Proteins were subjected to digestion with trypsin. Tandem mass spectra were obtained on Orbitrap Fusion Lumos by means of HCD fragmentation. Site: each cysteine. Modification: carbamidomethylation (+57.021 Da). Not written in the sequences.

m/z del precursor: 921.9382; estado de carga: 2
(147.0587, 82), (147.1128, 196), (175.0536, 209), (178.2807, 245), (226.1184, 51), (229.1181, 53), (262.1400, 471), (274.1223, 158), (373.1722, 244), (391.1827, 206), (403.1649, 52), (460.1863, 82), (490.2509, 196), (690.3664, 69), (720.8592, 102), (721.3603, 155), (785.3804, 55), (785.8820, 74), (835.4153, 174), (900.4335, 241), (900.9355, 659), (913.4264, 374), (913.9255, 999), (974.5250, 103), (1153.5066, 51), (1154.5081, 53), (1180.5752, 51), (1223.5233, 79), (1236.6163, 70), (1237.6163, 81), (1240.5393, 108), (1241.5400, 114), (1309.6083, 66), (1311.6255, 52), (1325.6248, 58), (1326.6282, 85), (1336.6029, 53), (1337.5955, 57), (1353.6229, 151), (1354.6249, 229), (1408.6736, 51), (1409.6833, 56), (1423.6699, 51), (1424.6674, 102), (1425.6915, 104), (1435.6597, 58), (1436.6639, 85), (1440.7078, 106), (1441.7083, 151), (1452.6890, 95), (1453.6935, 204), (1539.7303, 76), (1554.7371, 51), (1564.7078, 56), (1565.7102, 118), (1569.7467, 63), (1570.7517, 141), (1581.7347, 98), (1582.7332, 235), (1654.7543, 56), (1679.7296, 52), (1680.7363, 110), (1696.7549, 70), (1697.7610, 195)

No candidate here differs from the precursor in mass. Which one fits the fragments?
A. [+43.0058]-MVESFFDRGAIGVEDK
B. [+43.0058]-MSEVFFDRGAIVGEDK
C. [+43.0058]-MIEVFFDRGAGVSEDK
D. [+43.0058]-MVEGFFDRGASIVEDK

Candidate D, [+43.0058]-MVEGFFDRGASIVEDK.

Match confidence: 0.85
Explained peaks: a1 = 147.0587, y1 = 147.1128, b1 = 175.0536, VE internal = 229.1181, y2 = 262.1400, b2 = 274.1223, y3-18 = 373.1722, y3 = 391.1827, b3 = 403.1649, b4 = 460.1863, y4 = 490.2509, y6 = 690.3664, y13^2 = 720.8592, y13^2 M+1 = 721.3603, y14^2 = 785.3804, y14^2 M+1 = 785.8820, parent-17^2 = 913.4264, y9 = 974.5250, b10 = 1153.5066, b10 M+1 = 1154.5081, b11-17 = 1223.5233, y11 = 1236.6163, y11 M+1 = 1237.6163, b11 = 1240.5393, b11 M+1 = 1241.5400, a12 = 1325.6248, a12 M+1 = 1326.6282, b12-17 = 1336.6029, b12-17 M+1 = 1337.5955, b12 = 1353.6229, b12 M+1 = 1354.6249, b13-17 = 1435.6597, b13-17 M+1 = 1436.6639, y13 = 1440.7078, y13 M+1 = 1441.7083, b13 = 1452.6890, b14-17 = 1564.7078, y14 = 1569.7467, b14 = 1581.7347, b15-17 = 1679.7296, b15 = 1696.7549